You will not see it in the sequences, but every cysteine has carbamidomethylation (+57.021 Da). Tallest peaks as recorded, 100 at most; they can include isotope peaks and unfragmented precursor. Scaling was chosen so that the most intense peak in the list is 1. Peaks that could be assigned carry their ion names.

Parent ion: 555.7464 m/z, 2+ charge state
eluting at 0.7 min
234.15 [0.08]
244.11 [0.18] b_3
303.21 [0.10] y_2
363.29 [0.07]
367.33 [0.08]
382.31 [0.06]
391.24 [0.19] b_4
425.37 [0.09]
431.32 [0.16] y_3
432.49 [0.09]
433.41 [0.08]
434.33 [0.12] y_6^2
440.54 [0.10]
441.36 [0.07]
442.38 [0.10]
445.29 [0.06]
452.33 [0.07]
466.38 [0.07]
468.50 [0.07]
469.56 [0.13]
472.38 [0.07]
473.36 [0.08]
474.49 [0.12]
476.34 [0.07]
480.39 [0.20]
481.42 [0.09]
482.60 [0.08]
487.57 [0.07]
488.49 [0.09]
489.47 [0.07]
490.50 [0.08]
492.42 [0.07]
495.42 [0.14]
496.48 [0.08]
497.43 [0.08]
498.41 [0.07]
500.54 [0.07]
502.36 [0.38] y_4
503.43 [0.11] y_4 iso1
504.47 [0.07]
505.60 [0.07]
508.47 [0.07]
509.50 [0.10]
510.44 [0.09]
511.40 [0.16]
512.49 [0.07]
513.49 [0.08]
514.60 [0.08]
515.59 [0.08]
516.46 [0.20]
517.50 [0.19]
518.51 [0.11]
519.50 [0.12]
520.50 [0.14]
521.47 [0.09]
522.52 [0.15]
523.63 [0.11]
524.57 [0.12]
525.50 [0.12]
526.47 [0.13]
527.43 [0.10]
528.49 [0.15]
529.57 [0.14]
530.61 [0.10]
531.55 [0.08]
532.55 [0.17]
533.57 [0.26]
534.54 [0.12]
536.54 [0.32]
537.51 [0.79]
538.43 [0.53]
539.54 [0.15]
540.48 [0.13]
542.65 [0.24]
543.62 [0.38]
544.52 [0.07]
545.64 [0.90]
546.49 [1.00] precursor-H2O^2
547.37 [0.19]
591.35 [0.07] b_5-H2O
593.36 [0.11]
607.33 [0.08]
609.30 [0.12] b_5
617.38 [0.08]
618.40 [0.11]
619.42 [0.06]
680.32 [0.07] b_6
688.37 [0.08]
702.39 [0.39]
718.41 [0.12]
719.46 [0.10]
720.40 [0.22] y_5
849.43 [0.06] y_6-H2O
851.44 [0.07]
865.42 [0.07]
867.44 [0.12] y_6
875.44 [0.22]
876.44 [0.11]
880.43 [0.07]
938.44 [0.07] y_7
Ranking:
- DGAFW(+31.99)AQQR	strong
Mods: dioxidation on W5
Calculated monoisotopic mass: 1109.4890 Da
Explained intensity: 20%
Backbone bonds with an ion: 6 of 8
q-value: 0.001
Observed mass: 1109.478 Da

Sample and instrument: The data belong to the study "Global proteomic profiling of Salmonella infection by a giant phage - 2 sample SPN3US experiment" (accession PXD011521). The proteins underwent trypsin digestion. MS used: LTQ Orbitrap Velos. Fragments were measured at unit resolution, so match them within 0.5 m/z.